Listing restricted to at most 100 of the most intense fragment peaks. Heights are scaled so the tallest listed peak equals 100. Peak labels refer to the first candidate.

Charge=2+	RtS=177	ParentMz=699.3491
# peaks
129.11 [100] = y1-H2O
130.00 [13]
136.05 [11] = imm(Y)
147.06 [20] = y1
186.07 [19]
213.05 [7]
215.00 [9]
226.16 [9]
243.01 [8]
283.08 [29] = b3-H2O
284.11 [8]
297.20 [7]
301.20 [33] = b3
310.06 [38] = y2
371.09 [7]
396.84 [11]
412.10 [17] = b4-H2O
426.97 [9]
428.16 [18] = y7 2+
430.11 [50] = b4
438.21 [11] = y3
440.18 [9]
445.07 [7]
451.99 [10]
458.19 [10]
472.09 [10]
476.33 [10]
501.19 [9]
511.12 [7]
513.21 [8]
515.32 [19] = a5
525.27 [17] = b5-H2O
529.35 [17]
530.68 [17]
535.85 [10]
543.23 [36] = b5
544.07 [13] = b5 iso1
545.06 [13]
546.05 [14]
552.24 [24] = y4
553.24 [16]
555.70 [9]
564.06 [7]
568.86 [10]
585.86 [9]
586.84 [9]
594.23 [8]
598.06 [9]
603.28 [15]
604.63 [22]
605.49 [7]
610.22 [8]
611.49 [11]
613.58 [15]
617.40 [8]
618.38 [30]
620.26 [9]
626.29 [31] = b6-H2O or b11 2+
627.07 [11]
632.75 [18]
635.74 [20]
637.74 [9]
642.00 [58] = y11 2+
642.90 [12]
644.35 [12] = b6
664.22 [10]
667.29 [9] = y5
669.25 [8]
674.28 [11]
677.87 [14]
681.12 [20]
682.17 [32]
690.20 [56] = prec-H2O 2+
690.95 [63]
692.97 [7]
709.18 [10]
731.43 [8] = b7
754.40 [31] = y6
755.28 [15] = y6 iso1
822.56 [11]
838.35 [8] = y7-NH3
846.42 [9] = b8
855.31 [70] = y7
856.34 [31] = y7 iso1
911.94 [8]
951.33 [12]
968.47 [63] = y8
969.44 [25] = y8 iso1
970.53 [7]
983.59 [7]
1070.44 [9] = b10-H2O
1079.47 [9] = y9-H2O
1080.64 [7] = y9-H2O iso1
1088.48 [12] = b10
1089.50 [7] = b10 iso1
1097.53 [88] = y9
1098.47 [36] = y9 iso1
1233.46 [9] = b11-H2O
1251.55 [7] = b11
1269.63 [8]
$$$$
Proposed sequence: DGKELTSDNKYK
Confidence: very high, 99%
Runners-up: none found
PTMs: none; Molecular formula: C59H96N16O23; Monoisotopic mass: 1396.6834 Da; Bond coverage: 10 of 11; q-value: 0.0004; Protein's organism: Homo sapiens; Precursor neutral mass: 1396.684 Da; Order not fixed by the main ion series: G2-K3

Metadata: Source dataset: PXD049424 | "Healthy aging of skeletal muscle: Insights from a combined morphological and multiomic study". The sample analysed here came from Homo sapiens. Conditions of this sample: material: skeletal muscle biopsy; clinical group: healthy (no neuromuscular disorder); extract: whole tissue protein lysate, tryptic digest. Proteolytic enzyme: trypsin. The measurements used Orbitrap Fusion Lumos as the mass spectrometer and HCD for fragmentation. Fragments were measured at unit resolution, so match them within 0.5 m/z.